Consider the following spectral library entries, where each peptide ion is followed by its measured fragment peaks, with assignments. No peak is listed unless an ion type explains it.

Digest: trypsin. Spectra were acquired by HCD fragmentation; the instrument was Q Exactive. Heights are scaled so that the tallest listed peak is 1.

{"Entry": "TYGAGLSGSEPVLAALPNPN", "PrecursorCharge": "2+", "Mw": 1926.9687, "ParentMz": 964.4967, "mz": [133.061,136.076,197.128,201.123,212.103,213.087,230.114,242.150,310.212,325.187,327.131,344.156,381.250,424.183,441.209,452.287,545.271,554.293,563.279,565.373,696.370,905.397,923.411,1101.526,1119.533,1214.607,1232.609,1285.653,1303.657,1356.682,1374.694,1469.760,1487.774], "I": [0.023,0.025,0.017,0.020,0.178,0.046,1.000,0.016,0.019,0.023,0.024,0.055,0.017,0.086,0.497,0.028,0.034,0.100,0.025,0.037,0.021,0.052,0.054,0.020,0.051,0.023,0.029,0.027,0.036,0.038,0.057,0.061,0.045], "label": ["y1","immonium Y","int. PV","int. LS","y2-H2O","y2-NH3","y2","int. AGL","int. PVL","int. LPN","y3-NH3","y3","int. PVLA","y4-NH3","y4","int. PVLAA","b6-H2O","y5","b6","int. PVLAAL","y7","b10-H2O","b10","b12-H2O","b12","b13-H2O","b13","b14-H2O","b14","b15-H2O","b15","b16-H2O","b16"]}
Est. probability: 99%

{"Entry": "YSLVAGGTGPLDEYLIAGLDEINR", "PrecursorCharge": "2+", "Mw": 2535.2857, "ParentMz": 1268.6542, "mz": [175.119,201.123,233.092,251.102,289.162,300.192,346.176,364.186,371.229,402.246,463.258,506.298,516.285,531.290,534.294,591.316,646.315,731.371,749.384,759.400,788.392,806.404,816.421,887.458,998.528,1000.543,1002.003,1028.523,1037.527,1113.626,1242.606,1259.654,1276.690,1405.726,1518.740,1520.757,1633.835,1730.897,1787.918,1888.970,1945.996,2003.019,2057.032,2074.057], "I": [0.086,0.036,0.049,0.082,0.149,0.073,0.396,0.223,0.084,0.096,0.111,0.049,0.043,0.212,0.057,0.040,0.256,0.101,0.050,0.089,0.103,0.045,0.634,1.000,0.035,0.450,0.038,0.036,0.064,0.270,0.037,0.056,0.195,0.227,0.042,0.219,0.036,0.357,0.466,0.167,0.173,0.418,0.038,0.328], "label": ["y1","int. SL","b2-H2O","b2","y2","int. SLV","b3-H2O","b3","int. SLVA","y3","b4","a5","b5-H2O","y4","b5","b6","y5","b8-H2O","b8","y6","b9-H2O","b9","y7","y8","b11-H2O","y9","y19 2+","y20-H2O 2+","y20 2+","y10","b13-H2O","parent-H2O 2+","y11","y12","b15-H2O","y13","y14","y15","y16","y17","y18","y19","y20-NH3","y20"]}
Est. probability: 99%